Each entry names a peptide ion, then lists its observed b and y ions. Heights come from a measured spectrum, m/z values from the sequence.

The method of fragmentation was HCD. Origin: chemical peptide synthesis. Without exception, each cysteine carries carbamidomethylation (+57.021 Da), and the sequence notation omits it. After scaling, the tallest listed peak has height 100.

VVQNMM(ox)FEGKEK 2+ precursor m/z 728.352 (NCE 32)
* 1257.560 45 "y10"
* 1129.502 100 "y9"
* 1015.459 41 "y8"
* 884.418 41 "y7"
* 737.383 50 "y6"
* 678.818 36 "y11 2+"
* 629.284 59 "y10 2+"
* 590.314 32 "y5"
* 572.286 23 "b5"
* 508.233 18 "y8 2+"
* 461.272 68 "y4"
* 404.250 18 "y3"
* 327.203 27 "b3"
* 276.155 32 "y2"
* 199.144 73 "b2"
* 147.113 32 "y1"

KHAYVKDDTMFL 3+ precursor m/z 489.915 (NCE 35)
* 1189.567 2 "b10"
* 1058.526 3 "b9"
* 957.479 6 "b8"
* 842.452 5 "b7"
* 727.425 6 "b6"
* 668.821 2 "b11 2+"
* 599.330 29 "b5"
* 595.287 17 "b10 2+"
* 529.767 20 "b9 2+"
* 500.262 13 "b4"
* 479.243 8 "b8 2+"
* 421.730 3 "b7 2+"
* 364.216 2 "b6 2+"
* 337.198 19 "b3"
* 279.170 52 "y2"
* 266.161 27 "b2"
* 132.102 100 "y1"

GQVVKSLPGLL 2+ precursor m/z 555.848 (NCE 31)
* 979.594 23 "b10"
* 925.608 31 "y9"
* 866.509 74 "b9"
* 826.540 38 "y8"
* 727.471 21 "y7"
* 712.435 38 "b7"
* 599.351 8 "b6"
* 512.344 7 "y5"
* 490.300 4 "b10 2+"
* 433.758 8 "b9 2+"
* 399.260 100 "y4"
* 384.224 15 "b4"
* 302.207 2 "y3"
* 285.156 44 "b3"
* 245.186 24 "y2"
* 186.087 92 "b2"
* 132.102 43 "y1"

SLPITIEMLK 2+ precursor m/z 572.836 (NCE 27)
* 944.549 22 "y8"
* 847.496 5 "y7"
* 734.412 24 "y6"
* 633.364 2 "y5"
* 520.280 1 "y4"
* 472.778 100 "y8 2+"
* 424.252 2 "y7 2+"
* 391.237 1 "y3"
* 298.176 1 "b3"
* 201.123 8 "b2"
* 147.113 2 "y1"

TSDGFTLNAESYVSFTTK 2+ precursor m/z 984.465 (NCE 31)
* 1460.727 40 "y13"
* 1359.679 50 "y12"
* 1286.554 10 "b12"
* 1246.595 96 "y11"
* 1132.552 56 "y10"
* 1061.515 43 "y9"
* 932.472 49 "y8"
* 845.440 18 "y7"
* 682.377 49 "y6"
* 583.309 100 "y5"
* 508.204 18 "b5"
* 496.277 36 "y4"
* 361.135 20 "b4"
* 349.208 43 "y3"
* 248.160 22 "y2"
* 189.087 11 "b2"
* 147.113 37 "y1"